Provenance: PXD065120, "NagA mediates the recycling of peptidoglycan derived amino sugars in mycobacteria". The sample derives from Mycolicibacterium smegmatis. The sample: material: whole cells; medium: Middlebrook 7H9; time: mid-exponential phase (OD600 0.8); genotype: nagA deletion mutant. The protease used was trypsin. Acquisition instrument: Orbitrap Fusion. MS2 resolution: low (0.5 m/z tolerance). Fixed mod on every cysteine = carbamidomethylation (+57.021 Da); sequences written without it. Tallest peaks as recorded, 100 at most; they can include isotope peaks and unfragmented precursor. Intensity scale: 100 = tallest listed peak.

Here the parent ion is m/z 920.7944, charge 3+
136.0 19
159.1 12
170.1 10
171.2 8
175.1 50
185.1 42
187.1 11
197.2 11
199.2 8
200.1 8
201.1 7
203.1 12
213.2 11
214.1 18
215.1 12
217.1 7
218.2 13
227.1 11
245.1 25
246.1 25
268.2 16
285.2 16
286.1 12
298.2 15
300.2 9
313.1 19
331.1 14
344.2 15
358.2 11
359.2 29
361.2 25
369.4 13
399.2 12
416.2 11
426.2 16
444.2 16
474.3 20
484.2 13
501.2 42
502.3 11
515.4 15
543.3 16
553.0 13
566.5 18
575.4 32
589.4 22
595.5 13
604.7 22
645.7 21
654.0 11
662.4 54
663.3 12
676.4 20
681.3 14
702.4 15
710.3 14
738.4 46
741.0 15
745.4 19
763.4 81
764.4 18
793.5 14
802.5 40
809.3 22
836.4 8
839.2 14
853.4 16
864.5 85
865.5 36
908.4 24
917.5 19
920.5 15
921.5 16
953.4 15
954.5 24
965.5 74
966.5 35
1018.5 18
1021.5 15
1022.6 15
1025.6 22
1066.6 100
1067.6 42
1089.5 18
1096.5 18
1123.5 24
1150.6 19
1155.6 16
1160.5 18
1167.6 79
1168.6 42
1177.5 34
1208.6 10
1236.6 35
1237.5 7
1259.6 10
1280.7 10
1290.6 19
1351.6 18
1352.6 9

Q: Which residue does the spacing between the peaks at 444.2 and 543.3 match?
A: Delta = 99.1; match: valine (V) (residue mass 99.1).

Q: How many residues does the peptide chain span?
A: The peptide is 26 residues long.

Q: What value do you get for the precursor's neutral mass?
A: It comes to 2759.361 Da, via (m/z − 1.00728) × 3.

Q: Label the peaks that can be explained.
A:
  1066.6 y9 or b11
  864.5 y7
  763.4 y6
  1167.6 y10
  965.5 y8
  662.4 y5
  175.1 y1
  1168.6 y10 13C
  865.5 y7 13C
  1236.6 b13
  966.5 y8 13C
  575.4 y4
  361.2 y2
  1123.5 b12
  676.4 b14^2+
  474.3 y3
  313.1 b4-H2O
  745.4 y6-H2O
  214.1 b3-H2O
  764.4 y6 13C
  1351.6 b14
  426.2 b5-H2O
  444.2 b5
  543.3 b6
  344.2 y2-NH3
  741.0 b15^2+
  331.1 b4
  159.1 imm W
  663.3 y5 13C
  416.2 a5
  1280.7 y11
  1352.6 b14 13C
  836.4 b9
  1237.5 b13 13C

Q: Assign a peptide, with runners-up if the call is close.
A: GSSVLVVHGDDGLDELTTTTTSTIWR
Confidence in the match: near certain

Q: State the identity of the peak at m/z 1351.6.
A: The peak at m/z 1351.6 is assigned to b14, which represents the first 14 residues (GSSVLVVHGDDGLD), charge 1+.

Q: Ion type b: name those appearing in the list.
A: b4, b5, b6, b9, b12, b13, b14 and b15.